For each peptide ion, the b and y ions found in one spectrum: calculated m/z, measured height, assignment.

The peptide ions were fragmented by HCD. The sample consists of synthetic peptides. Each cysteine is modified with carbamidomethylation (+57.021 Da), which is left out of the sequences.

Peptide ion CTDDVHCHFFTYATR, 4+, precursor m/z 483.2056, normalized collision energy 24
BEGIN PEAKS
175.119 = 9 = y1
255.637 = 8 = y4 2+
262.086 = 7 = b2
276.167 = 14 = y2
306.161 = 4 = y5 2+
347.204 = 57 = y3
377.113 = 3 = b3
391.480 = 12 = b9 3+
440.503 = 4 = b10 3+
474.185 = 8 = b11 3+
480.228 = 30 = y11 3+
492.139 = 27 = b4
510.267 = 68 = y4
513.182 = 46 = b8 2+
556.912 = 17 = y13 3+
586.716 = 30 = b9 2+
590.595 = 18 = y14 3+
601.774 = 9 = y9 2+
611.315 = 100 = y5
660.250 = 10 = b10 2+
670.304 = 4 = y10 2+
710.774 = 12 = b11 2+
758.383 = 17 = y6
1025.356 = 3 = b8
END PEAKS

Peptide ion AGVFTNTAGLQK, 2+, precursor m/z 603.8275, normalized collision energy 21
BEGIN PEAKS
129.066 = 2 = b2
147.113 = 16 = y1
228.134 = 72 = b3
275.171 = 17 = y2
366.206 = 1 = y7 2+
375.203 = 29 = b4
388.255 = 6 = y3
416.730 = 3 = y8 2+
445.277 = 31 = y4
476.250 = 17 = b5
490.264 = 85 = y9 2+
516.314 = 21 = y5
539.798 = 31 = y10 2+
568.309 = 9 = y11 2+
590.293 = 7 = b6
617.362 = 23 = y6
691.341 = 7 = b7
731.405 = 55 = y7
762.378 = 6 = b8
819.400 = 2 = b9
832.452 = 100 = y8
932.484 = 6 = b10
979.521 = 93 = y9
1060.542 = 8 = b11
1078.589 = 2 = y10
1135.611 = 1 = y11
END PEAKS

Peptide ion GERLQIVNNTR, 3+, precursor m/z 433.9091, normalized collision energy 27
BEGIN PEAKS
172.090 = 1 = b3 2+
175.119 = 4 = y1
187.071 = 1 = b2
228.632 = 1 = b4 2+
252.630 = 1 = y4 2+
276.167 = 4 = y2
292.661 = 14 = b5 2+
302.164 = 3 = y5 2+
343.172 = 4 = b3
349.203 = 5 = b6 2+
390.210 = 13 = y3
398.737 = 1 = b7 2+
456.257 = 5 = b4
479.277 = 1 = y8 2+
504.252 = 100 = y4
557.328 = 6 = y9 2+
584.315 = 50 = b5
603.321 = 43 = y5
697.399 = 44 = b6
716.405 = 12 = y6
796.468 = 3 = b7
END PEAKS

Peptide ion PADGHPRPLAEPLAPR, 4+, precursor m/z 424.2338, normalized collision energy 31
BEGIN PEAKS
136.589 = 1 = y2 2+
169.097 = 8 = b2
172.108 = 1 = y3 2+
175.119 = 22 = y1
239.606 = 7 = b5 2+
272.172 = 35 = y2
276.809 = 1 = b8 3+
277.176 = 56 = y5 2+
284.124 = 8 = b3
314.503 = 9 = b9 3+
338.182 = 16 = b10 3+
341.146 = 6 = b4
343.209 = 83 = y3
366.183 = 11 = b7 2+
381.196 = 22 = b11 3+
413.547 = 7 = b12 3+
414.709 = 5 = b8 2+
456.293 = 65 = y4
471.251 = 36 = b9 2+
478.204 = 23 = b5
506.770 = 60 = b10 2+
507.272 = 27 = b15 3+
509.279 = 3 = y14 3+
532.958 = 2 = y15 3+
553.346 = 75 = y5
571.291 = 100 = b11 2+
608.862 = 14 = y11 2+
619.817 = 8 = b12 2+
682.388 = 1 = y6
731.358 = 5 = b7
753.425 = 1 = y7
963.562 = 1 = y9
1012.532 = 3 = b10
1141.575 = 1 = b11
END PEAKS

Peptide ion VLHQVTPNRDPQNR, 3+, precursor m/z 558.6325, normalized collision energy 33
BEGIN PEAKS
175.119 = 6 = y1
213.160 = 5 = b2
289.162 = 1 = y2
350.219 = 23 = b3
417.220 = 1 = y3
478.277 = 6 = b4
498.752 = 8 = y8 2+
514.273 = 79 = y4
549.276 = 17 = y9 2+
577.346 = 3 = b5
580.812 = 5 = b10 2+
598.810 = 54 = y10 2+
629.300 = 2 = y5
662.839 = 100 = y11 2+
678.393 = 1 = b6
693.368 = 1 = b12 2+
731.369 = 57 = y12 2+
787.911 = 5 = y13 2+
END PEAKS

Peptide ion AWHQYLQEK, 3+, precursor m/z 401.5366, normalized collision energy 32
BEGIN PEAKS
147.113 = 100 = y1
259.153 = 9 = y4 2+
276.155 = 20 = y2
395.183 = 15 = b3
404.214 = 27 = y3
473.243 = 60 = y7 2+
517.298 = 37 = y4
523.241 = 19 = b4
566.283 = 20 = y8 2+
680.361 = 28 = y5
686.305 = 14 = b5
808.420 = 23 = y6
END PEAKS

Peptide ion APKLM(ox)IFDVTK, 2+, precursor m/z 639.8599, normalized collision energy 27
BEGIN PEAKS
147.113 = 21 = y1
169.097 = 19 = b2
248.160 = 29 = y2
297.192 = 20 = b3
347.229 = 27 = y3
410.276 = 21 = b4
462.256 = 8 = y4
466.749 = 4 = b8 2+
491.768 = 1 = y8 2+
516.283 = 2 = b9 2+
555.815 = 91 = y9 2+
557.312 = 7 = b5
566.807 = 5 = b10 2+
604.341 = 100 = y10 2+
609.324 = 13 = y5
670.396 = 6 = b6
722.408 = 11 = y6
817.464 = 4 = b7
869.444 = 24 = y7
932.491 = 17 = b8
982.528 = 35 = y8
1031.559 = 14 = b9
1110.623 = 17 = y9
1132.607 = 10 = b10
1207.676 = 2 = y10
END PEAKS

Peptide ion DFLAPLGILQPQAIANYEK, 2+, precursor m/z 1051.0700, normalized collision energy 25
BEGIN PEAKS
147.113 = 1 = y1
263.103 = 12 = b2
276.155 = 3 = y2
376.187 = 31 = b3
439.219 = 3 = y3
447.224 = 17 = b4
544.277 = 2 = b5
553.262 = 5 = y4
624.299 = 13 = y5
657.361 = 4 = b6
714.382 = 7 = b7
737.383 = 4 = y6
808.420 = 3 = y7
827.466 = 18 = b8
827.962 = 100 = y15 2+
863.480 = 26 = y16 2+
940.550 = 12 = b9
1033.531 = 61 = y9
1068.609 = 12 = b10
1161.590 = 16 = y10
1274.674 = 26 = y11
1387.758 = 7 = y12
1444.779 = 15 = y13
1477.841 = 1 = b14
1557.864 = 2 = y14
1654.916 = 41 = y15
END PEAKS

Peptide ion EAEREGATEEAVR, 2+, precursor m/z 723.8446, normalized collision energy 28
BEGIN PEAKS
175.119 = 63 = y1
201.087 = 6 = b2
274.187 = 3 = y2
345.224 = 39 = y3
474.267 = 34 = y4
486.231 = 13 = b4
487.215 = 2 = b9 2+
551.736 = 14 = b10 2+
559.283 = 76 = y10 2+
587.255 = 12 = b11 2+
603.310 = 7 = y5
615.273 = 14 = b5
623.805 = 10 = y11 2+
659.323 = 100 = y12 2+
672.295 = 3 = b6
704.357 = 18 = y6
743.332 = 3 = b7
775.394 = 4 = y7
832.416 = 40 = y8
961.458 = 29 = y9
973.422 = 29 = b9
1102.465 = 34 = b10
1173.502 = 22 = b11
1272.570 = 32 = b12
END PEAKS

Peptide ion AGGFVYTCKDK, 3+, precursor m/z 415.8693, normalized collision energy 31
BEGIN PEAKS
129.066 = 33 = b2
147.113 = 48 = y1
186.087 = 9 = b3
333.156 = 6 = b4
390.235 = 13 = y3
407.692 = 16 = y6 2+
432.224 = 7 = b5
457.226 = 24 = y7 2+
530.760 = 11 = y8 2+
550.265 = 26 = y4
559.271 = 14 = y9 2+
587.782 = 25 = y10 2+
651.313 = 60 = y5
814.376 = 100 = y6
913.445 = 27 = y7
END PEAKS

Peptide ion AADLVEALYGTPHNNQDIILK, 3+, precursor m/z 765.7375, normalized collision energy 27
BEGIN PEAKS
143.081 = 14 = b2
147.113 = 11 = y1
258.108 = 83 = b3
260.197 = 13 = y2
371.193 = 33 = b4
373.281 = 10 = y3
470.261 = 29 = b5
486.365 = 7 = y4
596.328 = 33 = y10 2+
599.304 = 9 = b6
670.341 = 7 = b7
675.362 = 23 = y12 2+
756.894 = 53 = y13 2+
813.436 = 25 = y14 2+
848.954 = 43 = y15 2+
913.476 = 100 = y16 2+
963.010 = 78 = y17 2+
1077.066 = 8 = y19 2+
1191.648 = 39 = y10
1349.717 = 9 = y12
END PEAKS